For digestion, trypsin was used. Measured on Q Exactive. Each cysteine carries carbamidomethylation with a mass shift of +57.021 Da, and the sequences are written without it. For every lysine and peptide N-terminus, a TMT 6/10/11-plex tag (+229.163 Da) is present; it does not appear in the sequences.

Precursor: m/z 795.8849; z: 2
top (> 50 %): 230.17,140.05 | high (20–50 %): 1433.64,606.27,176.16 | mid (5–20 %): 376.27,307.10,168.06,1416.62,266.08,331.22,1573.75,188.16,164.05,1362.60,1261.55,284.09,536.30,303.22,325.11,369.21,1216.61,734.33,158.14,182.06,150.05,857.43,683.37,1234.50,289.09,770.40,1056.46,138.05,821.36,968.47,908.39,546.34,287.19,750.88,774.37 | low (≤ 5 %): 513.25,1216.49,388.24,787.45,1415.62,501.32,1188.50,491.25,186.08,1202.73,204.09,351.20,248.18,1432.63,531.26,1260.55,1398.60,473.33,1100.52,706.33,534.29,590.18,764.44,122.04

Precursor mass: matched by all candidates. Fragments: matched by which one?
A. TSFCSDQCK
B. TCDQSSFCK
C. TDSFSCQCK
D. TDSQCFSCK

Candidate B. Ion matches (b and y): 4 for A, 13 for B, 4 for C and 6 for D.

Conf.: firm
Fragment annotation: tag ion at 230.17; a1 at 303.22; b1 at 331.22; y1 at 376.27; b2 at 491.25; y2 at 536.30; b3 at 606.27; y3 at 683.37; a4 at 706.33; b4 at 734.33; y4 at 770.40; b5 at 821.36; y5 at 857.43; b6 at 908.39; y6-NH3 at 968.47; y7 at 1100.52; y8 at 1260.55